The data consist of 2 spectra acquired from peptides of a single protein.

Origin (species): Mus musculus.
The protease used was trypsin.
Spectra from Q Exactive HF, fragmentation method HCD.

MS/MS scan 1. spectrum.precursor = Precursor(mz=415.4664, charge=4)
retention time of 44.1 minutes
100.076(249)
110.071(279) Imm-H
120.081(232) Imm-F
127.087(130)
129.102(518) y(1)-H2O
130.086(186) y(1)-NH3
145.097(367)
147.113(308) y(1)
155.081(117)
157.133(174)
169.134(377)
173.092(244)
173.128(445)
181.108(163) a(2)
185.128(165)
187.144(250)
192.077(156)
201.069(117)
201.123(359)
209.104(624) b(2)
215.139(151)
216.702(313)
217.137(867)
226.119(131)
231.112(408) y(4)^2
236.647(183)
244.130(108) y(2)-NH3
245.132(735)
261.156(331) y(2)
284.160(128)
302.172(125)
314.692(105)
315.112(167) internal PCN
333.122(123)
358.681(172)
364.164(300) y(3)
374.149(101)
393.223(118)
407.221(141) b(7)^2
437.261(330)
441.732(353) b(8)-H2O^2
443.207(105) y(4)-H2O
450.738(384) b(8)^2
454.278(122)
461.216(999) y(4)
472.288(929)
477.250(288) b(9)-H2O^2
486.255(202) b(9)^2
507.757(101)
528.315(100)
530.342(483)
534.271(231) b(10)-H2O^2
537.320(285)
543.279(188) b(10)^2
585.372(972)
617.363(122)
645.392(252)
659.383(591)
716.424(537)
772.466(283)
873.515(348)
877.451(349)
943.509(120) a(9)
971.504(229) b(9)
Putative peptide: AHTSRFISANLPCNK
Estimated confidence: 0.99
Probable co-eluting peptide: ATSLTLEGGRLK (3+, m/z 415.91): 173.092 is b(2); 530.342 is y(5); 659.383 is y(6); 772.466 is y(7); 873.515 is y(8)

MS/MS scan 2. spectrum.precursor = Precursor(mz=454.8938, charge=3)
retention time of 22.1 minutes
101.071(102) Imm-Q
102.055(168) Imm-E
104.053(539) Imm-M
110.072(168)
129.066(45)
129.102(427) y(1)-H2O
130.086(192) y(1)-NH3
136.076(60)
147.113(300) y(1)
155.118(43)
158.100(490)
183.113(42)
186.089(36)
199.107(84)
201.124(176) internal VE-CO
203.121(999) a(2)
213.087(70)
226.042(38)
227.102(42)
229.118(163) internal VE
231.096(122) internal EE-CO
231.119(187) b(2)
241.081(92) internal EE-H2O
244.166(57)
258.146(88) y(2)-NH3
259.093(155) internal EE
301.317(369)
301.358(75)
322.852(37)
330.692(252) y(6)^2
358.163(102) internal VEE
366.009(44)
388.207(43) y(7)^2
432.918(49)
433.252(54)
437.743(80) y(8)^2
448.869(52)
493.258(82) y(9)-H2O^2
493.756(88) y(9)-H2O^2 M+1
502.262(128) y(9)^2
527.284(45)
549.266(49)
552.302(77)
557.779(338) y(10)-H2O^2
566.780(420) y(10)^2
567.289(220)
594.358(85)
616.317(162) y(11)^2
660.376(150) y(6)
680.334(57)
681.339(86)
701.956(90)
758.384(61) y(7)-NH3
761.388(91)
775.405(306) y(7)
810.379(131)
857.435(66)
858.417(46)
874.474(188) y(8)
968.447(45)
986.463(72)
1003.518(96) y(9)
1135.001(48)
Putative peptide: MVEEVDGRATQK
Estimated confidence: 0.99

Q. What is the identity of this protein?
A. Receptor-type tyrosine-protein phosphatase delta (Ptprd, Q64487).